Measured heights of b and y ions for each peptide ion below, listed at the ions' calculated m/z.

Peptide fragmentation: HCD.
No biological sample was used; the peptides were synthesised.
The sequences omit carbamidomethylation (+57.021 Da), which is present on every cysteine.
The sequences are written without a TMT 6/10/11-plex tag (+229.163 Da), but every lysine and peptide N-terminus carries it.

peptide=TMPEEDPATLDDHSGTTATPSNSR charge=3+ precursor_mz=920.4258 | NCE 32
[
175.12, Intensität 7 [y1]
331.22, Intensität 10 [b1]
462.26, Intensität 24 [b2]
560.28, Intensität 38 [y5]
608.29, Intensität 17 [y12^2]
661.33, Intensität 14 [y6]
665.80, Intensität 7 [y13^2]
688.35, Intensität 10 [b4]
723.32, Intensität 3 [y14^2]
732.36, Intensität 14 [y7]
779.86, Intensität 7 [y15^2]
817.40, Intensität 10 [b5]
830.38, Intensität 7 [y16^2]
833.41, Intensität 14 [y8]
841.38, Intensität 17 [b13^2]
884.90, Intensität 14 [b14^2]
913.41, Intensität 7 [b15^2]
932.42, Intensität 100 [b6]
934.46, Intensität 10 [y9]
991.48, Intensität 38 [y10]
1049.98, Intensität 3 [b18^2]
1078.51, Intensität 52 [y11]
1100.51, Intensität 21 [b8]
1149.51, Intensität 10 [y22^2]
1201.56, Intensität 7 [b9]
1215.57, Intensität 14 [y12]
1314.64, Intensität 3 [b10]
1330.60, Intensität 7 [y13]
1429.67, Intensität 7 [b11]
1445.63, Intensität 10 [y14]
1544.70, Intensität 17 [b12]
1558.71, Intensität 3 [y15]
]

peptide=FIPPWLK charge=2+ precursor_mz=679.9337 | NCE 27
[
376.28, Intensität 10 [y1]
377.24, Intensität 27 [b1]
386.75, Intensität 1 [y4^2]
435.28, Intensität 25 [y5^2]
489.36, Intensität 4 [y2]
490.32, Intensität 100 [b2]
491.82, Intensität 2 [y6^2]
587.38, Intensität 3 [b3]
675.44, Intensität 3 [y3]
772.49, Intensität 8 [y4]
869.54, Intensität 73 [y5]
982.63, Intensität 6 [y6]
]

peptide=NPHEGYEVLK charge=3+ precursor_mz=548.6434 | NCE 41
[
245.18, Intensität 1 [y2^2]
289.67, Intensität 56 [b3^2]
344.21, Intensität 81 [b1]
354.19, Intensität 62 [b4^2]
376.28, Intensität 79 [y1]
382.70, Intensität 100 [b5^2]
441.27, Intensität 44 [b2]
464.23, Intensität 14 [b6^2]
489.36, Intensität 80 [y2]
528.75, Intensität 21 [b7^2]
578.32, Intensität 33 [b3]
588.43, Intensität 36 [y3]
650.86, Intensität 1 [y9^2]
707.37, Intensität 9 [b4]
717.47, Intensität 21 [y4]
764.39, Intensität 10 [b5]
880.53, Intensität 4 [y5]
927.45, Intensität 3 [b6]
937.56, Intensität 11 [y6]
1056.49, Intensität 2 [b7]
1066.60, Intensität 2 [y7]
]

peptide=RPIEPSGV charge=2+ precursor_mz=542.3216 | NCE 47
[
118.09, Intensität 76 [y1]
175.11, Intensität 67 [y2]
262.14, Intensität 47 [y3]
359.19, Intensität 71 [y4]
363.23, Intensität 100 [b4^2]
386.27, Intensität 100 [b1]
411.76, Intensität 62 [b5^2]
455.27, Intensität 26 [b6^2]
483.32, Intensität 42 [b2]
483.78, Intensität 12 [b7^2]
596.41, Intensität 31 [b3]
725.45, Intensität 50 [b4]
]

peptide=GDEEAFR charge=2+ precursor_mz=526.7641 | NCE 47
[
175.12, Intensität 100 [y1]
287.19, Intensität 8 [b1]
322.19, Intensität 9 [y2]
393.22, Intensität 37 [y3]
402.22, Intensität 50 [b2]
522.27, Intensität 17 [y4]
531.26, Intensität 56 [b3]
651.31, Intensität 35 [y5]
660.30, Intensität 92 [b4]
731.34, Intensität 24 [b5]
766.34, Intensität 4 [y6]
]

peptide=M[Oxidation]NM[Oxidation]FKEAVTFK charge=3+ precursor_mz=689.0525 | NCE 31
[
376.28, Intensität 29 [y1]
523.34, Intensität 29 [y2]
624.39, Intensität 71 [y3]
636.33, Intensität 29 [b6^2]
640.90, Intensität 14 [y7^2]
671.85, Intensität 14 [b7^2]
714.44, Intensität 14 [y8^2]
721.38, Intensität 29 [b8^2]
723.46, Intensität 29 [y4]
794.50, Intensität 29 [y5]
844.98, Intensität 29 [y10^2]
923.54, Intensität 100 [y6]
]

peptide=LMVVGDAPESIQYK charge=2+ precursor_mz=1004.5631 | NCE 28
[
343.25, Intensität 45 [b1]
376.28, Intensität 36 [y1]
474.29, Intensität 55 [b2]
539.34, Intensität 27 [y2]
573.36, Intensität 73 [b3]
667.40, Intensität 27 [y3]
672.43, Intensität 64 [b4]
729.45, Intensität 9 [b5]
844.48, Intensität 100 [b6]
867.51, Intensität 9 [y5]
915.52, Intensität 45 [b7]
996.56, Intensität 27 [y6]
1093.61, Intensität 36 [y7]
1164.65, Intensität 45 [y8]
1336.69, Intensität 18 [y10]
1435.76, Intensität 9 [y11]
]

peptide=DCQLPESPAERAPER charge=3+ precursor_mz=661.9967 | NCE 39
[
175.12, Intensität 100 [y1]
304.16, Intensität 1 [y2]
314.68, Intensität 25 [y5^2]
345.20, Intensität 22 [b1]
379.20, Intensität 2 [y6^2]
401.21, Intensität 13 [y3]
463.25, Intensität 13 [y8^2]
472.25, Intensität 18 [y4]
505.23, Intensität 17 [b2]
506.76, Intensität 88 [y9^2]
619.81, Intensität 25 [y11^2]
628.35, Intensität 3 [y5]
633.29, Intensität 71 [b3]
676.35, Intensität 8 [y12^2]
740.38, Intensität 9 [y13^2]
746.37, Intensität 53 [b4]
756.87, Intensität 8 [b11^2]
792.39, Intensität 2 [b12^2]
820.40, Intensität 23 [y14^2]
840.91, Intensität 1 [b13^2]
843.42, Intensität 2 [b5]
905.44, Intensität 24 [b14^2]
925.48, Intensität 3 [y8]
972.47, Intensität 16 [b6]
1012.52, Intensität 2 [y9]
1059.50, Intensität 5 [b7]
1238.61, Intensität 4 [y11]
1356.63, Intensität 1 [b10]
]